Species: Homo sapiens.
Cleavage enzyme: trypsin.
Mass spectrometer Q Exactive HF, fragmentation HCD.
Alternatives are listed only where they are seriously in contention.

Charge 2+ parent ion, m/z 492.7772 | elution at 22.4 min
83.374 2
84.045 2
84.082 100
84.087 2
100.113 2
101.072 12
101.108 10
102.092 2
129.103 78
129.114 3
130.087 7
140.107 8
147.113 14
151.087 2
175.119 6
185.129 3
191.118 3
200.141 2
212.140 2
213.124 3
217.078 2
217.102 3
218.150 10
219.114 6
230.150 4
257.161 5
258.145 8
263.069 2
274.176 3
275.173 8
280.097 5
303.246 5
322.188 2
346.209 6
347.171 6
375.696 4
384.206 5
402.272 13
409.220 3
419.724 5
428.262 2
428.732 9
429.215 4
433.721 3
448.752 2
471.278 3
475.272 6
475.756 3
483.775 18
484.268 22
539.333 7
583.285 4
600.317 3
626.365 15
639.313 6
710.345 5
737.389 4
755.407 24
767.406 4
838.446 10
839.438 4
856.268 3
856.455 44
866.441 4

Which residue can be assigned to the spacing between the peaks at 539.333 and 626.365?
Between the peaks lies a gap of 87.032, matching serine (S), for which the residue mass is 87.032.

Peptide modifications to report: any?
Yes, list propionylation on K6.

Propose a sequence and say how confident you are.
KTESHK[Propionyl]AK
Confidence in the match: probable, 90%

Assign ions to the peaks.
- y1 +K, 147.113
- y2 +A, 218.150
- y3 +K[Propionyl], 402.272
- y4 +H, 539.333
- y5 +S, 626.365
- y6 +E, 755.407
- y7 +T, 856.455
- y7++, 428.732
- b2 +KT, 230.150
- b5 +ESH, 583.285
- b6 +K[Propionyl], 767.406
- b6++, 384.206
- b7 +A, 838.446
- b7++, 419.724
- y1-H2O, 129.103
- y1-NH3, 130.087
- y2-H2O, 200.141
- y6-H2O, 737.389
- b2-H2O, 212.140
- b2-NH3, 213.124
- b6-NH3++, 375.696
- a1, 101.108
- prec-H2O++, 483.775
- prec-NH3++, 484.268
- int HK[Propionyl], 322.188
- int SHK[Propionyl], 409.220
- Imm-E-H2O, 84.045
- Imm-K-NH3, 84.082

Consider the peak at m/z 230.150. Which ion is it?
The m/z 230.150 peak is b2, meaning the first 2 residues (KT), charge 1+.

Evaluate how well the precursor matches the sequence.
The calculated m/z is 492.7773, so the error is -0.1 ppm.

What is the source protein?
Histone H2A type 2-C (H2AC20, Q16777), residues 120 to 127.

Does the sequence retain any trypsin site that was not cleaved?
Cleavage was missed after K1, for a total of 1.